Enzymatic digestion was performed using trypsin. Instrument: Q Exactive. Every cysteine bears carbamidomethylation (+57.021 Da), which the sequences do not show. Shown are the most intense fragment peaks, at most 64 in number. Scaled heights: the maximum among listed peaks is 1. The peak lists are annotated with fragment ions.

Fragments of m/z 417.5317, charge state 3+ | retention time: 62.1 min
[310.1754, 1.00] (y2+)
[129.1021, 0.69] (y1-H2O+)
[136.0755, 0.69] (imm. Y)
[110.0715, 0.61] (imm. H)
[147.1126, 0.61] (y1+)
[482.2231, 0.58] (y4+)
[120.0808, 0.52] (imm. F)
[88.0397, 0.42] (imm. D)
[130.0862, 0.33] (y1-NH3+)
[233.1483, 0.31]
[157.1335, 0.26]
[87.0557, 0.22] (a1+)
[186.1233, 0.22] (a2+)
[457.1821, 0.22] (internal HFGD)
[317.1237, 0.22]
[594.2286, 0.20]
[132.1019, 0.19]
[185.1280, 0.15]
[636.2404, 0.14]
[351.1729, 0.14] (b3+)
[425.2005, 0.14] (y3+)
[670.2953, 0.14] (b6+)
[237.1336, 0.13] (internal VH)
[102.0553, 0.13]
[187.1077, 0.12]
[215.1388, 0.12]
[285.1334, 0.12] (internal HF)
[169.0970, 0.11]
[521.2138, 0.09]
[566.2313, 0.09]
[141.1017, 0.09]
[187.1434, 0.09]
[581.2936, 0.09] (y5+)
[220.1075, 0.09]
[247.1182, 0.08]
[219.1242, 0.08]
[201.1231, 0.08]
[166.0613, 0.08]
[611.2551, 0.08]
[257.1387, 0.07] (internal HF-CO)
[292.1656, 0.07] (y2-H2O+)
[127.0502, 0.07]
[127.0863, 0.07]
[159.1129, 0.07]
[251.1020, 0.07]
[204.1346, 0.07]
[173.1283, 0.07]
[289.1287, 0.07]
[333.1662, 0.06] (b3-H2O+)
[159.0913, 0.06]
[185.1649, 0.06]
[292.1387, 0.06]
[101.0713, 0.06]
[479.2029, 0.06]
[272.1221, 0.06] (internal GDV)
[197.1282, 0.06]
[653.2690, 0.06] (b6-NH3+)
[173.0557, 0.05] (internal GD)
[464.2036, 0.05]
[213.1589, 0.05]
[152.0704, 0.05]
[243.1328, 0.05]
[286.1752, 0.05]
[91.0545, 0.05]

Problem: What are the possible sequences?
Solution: {"NVHFGDVGDYK": "very strong"}

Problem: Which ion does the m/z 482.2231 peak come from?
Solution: m/z 482.2231 is identified as y4+, representing the last 4 residues (GDYK), charge 1+.

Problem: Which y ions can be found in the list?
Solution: y1, y2, y3, y4 and y5.

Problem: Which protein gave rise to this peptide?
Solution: Titin isoform X1 (ttn.2, A0AC58GHF7), residues 2739 to 2749.